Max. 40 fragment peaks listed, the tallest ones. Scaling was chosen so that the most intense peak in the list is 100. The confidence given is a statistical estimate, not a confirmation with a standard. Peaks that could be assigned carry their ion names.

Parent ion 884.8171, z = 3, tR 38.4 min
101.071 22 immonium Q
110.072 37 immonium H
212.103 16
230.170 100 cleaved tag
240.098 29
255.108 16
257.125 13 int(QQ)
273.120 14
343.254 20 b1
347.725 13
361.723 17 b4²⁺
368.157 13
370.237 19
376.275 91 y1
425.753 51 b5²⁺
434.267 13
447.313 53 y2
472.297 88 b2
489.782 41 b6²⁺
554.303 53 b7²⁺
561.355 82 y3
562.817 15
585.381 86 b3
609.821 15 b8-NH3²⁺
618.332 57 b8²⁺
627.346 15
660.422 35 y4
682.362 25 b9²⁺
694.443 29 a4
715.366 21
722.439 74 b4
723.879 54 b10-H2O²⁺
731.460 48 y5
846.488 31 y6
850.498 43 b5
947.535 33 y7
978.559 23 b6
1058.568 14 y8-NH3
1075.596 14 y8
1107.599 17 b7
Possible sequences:
- [+229.1629]-LELHQQEQQTLQTDAVNAK[+229.1629]	confident, 99%
Formula: C108[13C]8H192N30[15N]2O38
Intensity explained: 87%
Cleavages seen: 17 of 18
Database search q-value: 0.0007
Species: Mus musculus

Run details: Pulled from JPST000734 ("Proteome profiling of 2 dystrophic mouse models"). In terms of species, the sample is from Mus musculus. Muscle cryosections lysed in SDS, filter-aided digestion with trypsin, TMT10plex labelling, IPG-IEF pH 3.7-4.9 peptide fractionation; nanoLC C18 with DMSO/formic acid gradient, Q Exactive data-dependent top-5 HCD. The sample: strain: C57BL/6 background; material: tibialis anterior muscle; health: mixed: healthy and Duchenne muscular dystrophy models; multiplexed genotypes: wild type, mdx, mdx52 (3 mice each); fraction: IEF fraction 50. Peptides were generated by digestion with trypsin. Instrument: Q Exactive, HCD.